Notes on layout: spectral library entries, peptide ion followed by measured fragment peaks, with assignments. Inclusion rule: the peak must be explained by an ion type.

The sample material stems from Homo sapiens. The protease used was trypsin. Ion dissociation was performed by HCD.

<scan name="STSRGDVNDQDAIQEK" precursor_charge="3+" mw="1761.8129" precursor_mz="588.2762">
<mz>101.0706 129.1025 147.1125 161.0921 189.0864 230.0780 258.1105 258.1461 276.1555 302.6398 386.2036 387.1877 404.2135 466.7086 517.2977 604.2676 814.3890 817.3793 831.4209 932.4044 946.4449</mz>
<relInt>31 29 24 42 45 18 13 18 28 15 31 38 53 58 54 100 32 63 22 48 31</relInt>
<ion>"Imm-Q" "y1-H2O" "y1" "a2" "b2" "int(ND)" "b3-H2O" "y2-H2O" "y2" "b6²⁺" "y3-H2O" "y3-NH3" "y3" "b9²⁺" "y4" "b6" "y7-NH3" "b8" "y7" "b9" "y8"</ion>
</scan>
Confidence: 99%

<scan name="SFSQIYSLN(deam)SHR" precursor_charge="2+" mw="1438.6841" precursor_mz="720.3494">
<mz>120.0809 136.0749 175.1184 198.0869 201.1226 207.1122 216.0979 235.1075 304.1287 312.1773 329.1815 399.2094 432.1866 450.1964 514.2382 535.2870 551.2700 563.2773 627.3183 714.3529 859.3981 877.4153 990.4973 1205.5900</mz>
<relInt>4 4 15 3 3 39 33 32 4 4 5 44 14 6 35 5 10 4 13 36 5 100 38 13</relInt>
<ion>"Imm-F" "Imm-Y" "y1" "int(SQ-H2O)" "int(SL)" "a2" "int(SQ)" "b2" "b3-H2O" "y2" "int(SQI)" "y3" "b4-H2O" "b4" "y4" "a5" "y9-NH3²⁺" "b5" "y5" "y6" "y7-H2O" "y7" "y8" "y10"</ion>
</scan>
Confidence: 99%